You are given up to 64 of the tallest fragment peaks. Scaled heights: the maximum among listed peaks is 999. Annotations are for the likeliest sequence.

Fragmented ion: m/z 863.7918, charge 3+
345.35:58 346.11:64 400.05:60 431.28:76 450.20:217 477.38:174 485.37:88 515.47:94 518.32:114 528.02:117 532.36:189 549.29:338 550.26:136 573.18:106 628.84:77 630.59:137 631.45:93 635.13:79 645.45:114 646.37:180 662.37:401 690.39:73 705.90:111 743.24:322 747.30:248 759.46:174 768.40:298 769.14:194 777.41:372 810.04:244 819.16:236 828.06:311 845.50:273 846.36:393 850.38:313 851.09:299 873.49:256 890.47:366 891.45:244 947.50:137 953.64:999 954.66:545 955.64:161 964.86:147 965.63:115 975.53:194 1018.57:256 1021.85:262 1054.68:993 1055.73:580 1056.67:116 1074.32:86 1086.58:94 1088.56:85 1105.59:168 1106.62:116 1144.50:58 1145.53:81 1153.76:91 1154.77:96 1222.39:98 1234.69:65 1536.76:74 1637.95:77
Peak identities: y3 +VVK (345.35); y5 +GI (515.47); y9 (953.64); y9++ (477.38); y10 +T (1054.68); y10++ (528.02); y11 +V (1153.76); y14++ +GC(+57.02)N (743.24); y17++ +GAS (850.38); y19++ +DI (964.86); b4 (450.20); b5 +V (549.29); b6 +I (662.37); b7 +D (777.41); b8 +I (890.47); b9 +G (947.50); b10 +A (1018.57); b11 +S (1105.59); b15++ (768.40); b16++ +T (819.16); b24++ (1222.39); b16-H2O++ (810.04); b15-H2O++ or b7-H2O (759.46); b5 isotope (550.26); b8 isotope (891.45); y9 isotope (954.66); y10 isotope (1055.73); b11 isotope (1106.62)
Candidate sequences:
1) (+57.02)-SSAFVIDIGASGC(+57.02)NVTPIIDGIVVK, moderate
Observed mass: 2588.354 Da

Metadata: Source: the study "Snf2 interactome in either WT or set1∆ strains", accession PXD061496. The sample analysed here came from Saccharomyces cerevisiae. Sample conditions: material: Snf2-GFP affinity purification; extract: GFP nanobody pull-down, in-gel trypsin digest. Peptides were produced with trypsin as the protease. The spectra were recorded on Orbitrap Fusion. Expect fragment mass errors of up to 0.5 m/z.